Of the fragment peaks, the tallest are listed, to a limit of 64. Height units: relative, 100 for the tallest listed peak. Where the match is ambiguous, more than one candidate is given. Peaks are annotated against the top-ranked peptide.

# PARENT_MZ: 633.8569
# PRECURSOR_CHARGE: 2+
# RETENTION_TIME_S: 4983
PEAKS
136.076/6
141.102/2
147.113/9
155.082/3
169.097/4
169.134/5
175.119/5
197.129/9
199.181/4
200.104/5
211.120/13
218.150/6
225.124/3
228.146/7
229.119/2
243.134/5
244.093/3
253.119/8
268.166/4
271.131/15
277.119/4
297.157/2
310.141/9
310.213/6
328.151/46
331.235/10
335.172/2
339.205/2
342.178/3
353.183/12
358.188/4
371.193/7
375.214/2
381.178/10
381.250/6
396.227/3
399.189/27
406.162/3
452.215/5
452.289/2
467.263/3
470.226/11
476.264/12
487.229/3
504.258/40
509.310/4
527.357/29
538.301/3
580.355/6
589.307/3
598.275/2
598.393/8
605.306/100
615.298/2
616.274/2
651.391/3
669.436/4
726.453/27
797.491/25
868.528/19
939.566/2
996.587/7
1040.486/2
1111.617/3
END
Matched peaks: 147.113 -> y1+ +K, 218.150 -> y2+ +A, 331.235 -> y3+ +L, 527.357 -> y5+ +PV, 598.393 -> y6+ +A, 669.436 -> y7+ +A, 726.453 -> y8+ +G, 797.491 -> y9+ +A, 868.528 -> y10+ +A, 939.566 -> y11+ +A, 996.587 -> y12+ +G, 1111.617 -> y13+ +D, 271.131 -> b2+ +(ac)-LD, 328.151 -> b3+ +G, 399.189 -> b4+ +A, 470.226 -> b5+ +A, 253.119 -> b2-H2O+, 310.141 -> b3-H2O+, 381.178 -> b4-H2O+, 452.215 -> b5-H2O+, 243.134 -> a2+, 371.193 -> a4+, 141.102 -> internal AP-CO, 169.097 -> internal AP, 169.134 -> internal PV-CO, 197.129 -> internal PV, 200.104 -> internal GAA, 244.093 -> internal DGA, 268.166 -> internal APV, 297.157 -> internal GAAP, 310.213 -> internal PVL, 339.205 -> internal AAPV, 381.250 -> internal APVL
Plausible peptides:
1. (ac)-LDGAAAGAAPVLAK - 85%
Modifications: acetylation on the N-terminus
Precursor mass error: +1.0 ppm
Share of listed intensity explained: 56%
Neutral mass: 1265.699 Da

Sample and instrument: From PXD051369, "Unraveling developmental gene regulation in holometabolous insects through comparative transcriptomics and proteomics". Sampled organism(s): Bombyx mori. Recorded for this sample: material: whole animal; time: pupa, day 3 post-pupation; stage: pupa. The enzyme used for digestion was trypsin. Instrument used: Orbitrap Exploris 480. Fragmentation used: HCD.